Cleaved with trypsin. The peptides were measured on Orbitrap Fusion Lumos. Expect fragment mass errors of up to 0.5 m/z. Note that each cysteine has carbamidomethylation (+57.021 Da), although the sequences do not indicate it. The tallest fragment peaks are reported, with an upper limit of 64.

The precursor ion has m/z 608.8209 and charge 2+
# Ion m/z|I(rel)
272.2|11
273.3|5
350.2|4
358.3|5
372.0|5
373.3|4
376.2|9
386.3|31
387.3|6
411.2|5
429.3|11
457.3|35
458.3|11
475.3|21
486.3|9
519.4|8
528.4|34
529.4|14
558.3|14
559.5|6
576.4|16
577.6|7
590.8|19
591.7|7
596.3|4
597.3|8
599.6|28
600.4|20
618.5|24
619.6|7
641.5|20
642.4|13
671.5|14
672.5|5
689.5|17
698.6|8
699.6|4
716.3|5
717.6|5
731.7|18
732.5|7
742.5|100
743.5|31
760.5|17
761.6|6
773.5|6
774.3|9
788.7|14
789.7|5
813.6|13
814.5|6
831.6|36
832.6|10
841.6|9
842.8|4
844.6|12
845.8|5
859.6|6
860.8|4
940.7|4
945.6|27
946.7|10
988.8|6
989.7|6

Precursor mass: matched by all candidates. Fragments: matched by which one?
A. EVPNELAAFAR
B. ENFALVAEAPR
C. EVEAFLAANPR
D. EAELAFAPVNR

C

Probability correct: 0.99
Ions assigned: 742.5 (b7-H2O), 831.6 (b8), 457.3 (y4), 528.4 (y5), 743.5 (b7-H2O isotope), 386.3 (y3), 945.6 (b9), 641.5 (y6), 689.5 (b6), 760.5 (b7), 576.4 (b5), 671.5 (b6-H2O), 529.4 (y5 isotope), 558.3 (b5-H2O), 788.7 (y7), 458.3 (y4 isotope), 272.2 (y2), 429.3 (b4), 946.7 (b9 isotope), 832.6 (b8 isotope), 841.6 (y8-H2O), 577.6 (b5 isotope), 761.6 (b7 isotope), 988.8 (y9), 387.3 (y3 isotope), 859.6 (y8), 358.3 (b3), 789.7 (y7 isotope), 411.2 (b4-H2O), 672.5 (b6-H2O isotope)